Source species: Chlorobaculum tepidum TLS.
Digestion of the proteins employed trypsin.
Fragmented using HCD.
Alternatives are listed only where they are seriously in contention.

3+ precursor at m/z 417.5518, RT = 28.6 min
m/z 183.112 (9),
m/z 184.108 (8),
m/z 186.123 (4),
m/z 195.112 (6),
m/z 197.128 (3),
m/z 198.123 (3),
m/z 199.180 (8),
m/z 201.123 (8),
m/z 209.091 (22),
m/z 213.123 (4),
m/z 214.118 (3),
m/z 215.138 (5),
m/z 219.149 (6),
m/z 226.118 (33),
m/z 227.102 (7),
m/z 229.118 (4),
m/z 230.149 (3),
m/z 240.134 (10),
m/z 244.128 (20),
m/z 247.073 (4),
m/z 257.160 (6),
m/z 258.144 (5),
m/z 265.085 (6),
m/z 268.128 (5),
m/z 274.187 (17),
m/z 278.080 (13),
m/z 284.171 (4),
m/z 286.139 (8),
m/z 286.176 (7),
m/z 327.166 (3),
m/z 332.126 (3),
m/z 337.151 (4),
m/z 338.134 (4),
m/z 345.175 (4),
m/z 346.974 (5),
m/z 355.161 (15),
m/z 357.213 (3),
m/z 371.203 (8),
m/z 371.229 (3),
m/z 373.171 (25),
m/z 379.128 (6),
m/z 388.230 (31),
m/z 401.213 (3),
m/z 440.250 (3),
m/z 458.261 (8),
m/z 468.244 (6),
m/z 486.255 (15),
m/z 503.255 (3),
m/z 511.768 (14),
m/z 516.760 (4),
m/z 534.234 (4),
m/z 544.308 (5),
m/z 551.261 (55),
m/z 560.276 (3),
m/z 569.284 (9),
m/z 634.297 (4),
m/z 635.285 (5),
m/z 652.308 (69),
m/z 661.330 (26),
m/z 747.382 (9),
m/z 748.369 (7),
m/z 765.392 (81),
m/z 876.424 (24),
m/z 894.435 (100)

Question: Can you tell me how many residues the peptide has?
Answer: 10 residues in total.

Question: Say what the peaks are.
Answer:
186.123 int(NV-CO)
197.128 int(LT-H2O)
201.123 a_2+
214.118 int(NV)
215.138 int(LT)
229.118 b_2+
230.149 int(KE-CO)
240.134 int(KE-H2O)
244.128 int(DK)
247.073 int(TM[Dioxidation]-H2O)
257.160 y_2-NH3+
258.144 int(KE)
265.085 int(TM[Dioxidation])
274.187 y_2+
278.080 int(M[Dioxidation]N)
355.161 int(DKE-H2O)
357.213 b_3+
371.203 y_3-NH3+
371.229 int(KEL)
373.171 int(DKE)
379.128 int(TM[Dioxidation]N)
388.230 y_3+
458.261 a_4+
468.244 b_4-H2O+
486.255 b_4+
503.255 y_8-NH3++
511.768 y_8++
534.234 y_4-NH3+
551.261 y_4+
560.276 y_9-H2O++
569.284 y_9++
634.297 y_5-H2O+
635.285 y_5-NH3+
652.308 y_5+
747.382 y_6-H2O+
748.369 y_6-NH3+
765.392 y_6+
876.424 y_7-H2O+
894.435 y_7+

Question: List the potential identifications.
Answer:
  LDKELTM[Dioxidation]NVR [strong]